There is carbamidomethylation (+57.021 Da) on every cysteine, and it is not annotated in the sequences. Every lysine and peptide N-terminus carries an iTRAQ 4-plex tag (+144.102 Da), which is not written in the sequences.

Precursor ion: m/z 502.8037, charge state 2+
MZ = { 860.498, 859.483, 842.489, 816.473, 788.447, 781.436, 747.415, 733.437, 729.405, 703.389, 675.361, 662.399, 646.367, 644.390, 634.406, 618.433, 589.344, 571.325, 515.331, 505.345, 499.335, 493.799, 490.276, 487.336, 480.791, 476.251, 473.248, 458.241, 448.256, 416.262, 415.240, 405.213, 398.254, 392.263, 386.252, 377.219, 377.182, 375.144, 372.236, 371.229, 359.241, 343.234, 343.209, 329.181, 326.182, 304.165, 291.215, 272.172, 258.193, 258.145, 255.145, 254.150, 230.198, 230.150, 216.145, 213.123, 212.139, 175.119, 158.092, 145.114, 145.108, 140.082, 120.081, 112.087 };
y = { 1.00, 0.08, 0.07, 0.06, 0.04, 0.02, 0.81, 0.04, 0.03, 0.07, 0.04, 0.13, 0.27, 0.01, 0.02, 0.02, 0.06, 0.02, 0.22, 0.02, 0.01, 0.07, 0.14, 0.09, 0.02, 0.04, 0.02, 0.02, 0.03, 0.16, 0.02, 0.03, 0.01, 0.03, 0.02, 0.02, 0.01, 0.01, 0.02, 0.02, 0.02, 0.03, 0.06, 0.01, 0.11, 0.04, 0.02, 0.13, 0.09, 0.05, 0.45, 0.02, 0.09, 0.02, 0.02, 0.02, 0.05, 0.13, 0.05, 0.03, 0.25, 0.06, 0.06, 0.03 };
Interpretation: LTGVFAPR (99%)
Modified residues: only the fixed ones
Molecular formula: C44[13C]3H77N12[15N]O11
Monoisotopic mass: 1003.5937 Da
Mass error: -0.8 ppm
Share of listed intensity explained: 65%
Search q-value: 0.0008
Precursor neutral mass: 1003.593 Da
Residues whose order the peaks leave open: none
Ions assigned: 175.119 -> y1, 272.172 -> y2, 343.209 -> y3, 490.276 -> y4, 589.344 -> y5, 646.367 -> y6, 747.415 -> y7, 258.193 -> b1, 359.241 -> b2, 416.262 -> b3, 515.331 -> b4, 662.399 -> b5, 733.437 -> b6, 158.092 -> y1-NH3, 255.145 -> y2-NH3, 326.182 -> y3-NH3, 473.248 -> y4-NH3, 729.405 -> y7-H2O, 398.254 -> b3-H2O, 644.390 -> b5-H2O, 230.198 -> a1, 487.336 -> a4, 634.406 -> a5, 493.799 -> prec-H2O^2, 258.145 -> internal TGV, 304.165 -> internal GVF, 405.213 -> internal TGVF, 112.087 -> imm R-NH3, 120.081 -> imm F, 145.108 -> whole tag

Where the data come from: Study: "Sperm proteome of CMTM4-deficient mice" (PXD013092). The sample was prepared from Mus musculus. Sample conditions: material: sperm; itraq mix: Cmtm4 knockout and wild type. Proteins were subjected to digestion with trypsin. These spectra were measured on Q Exactive.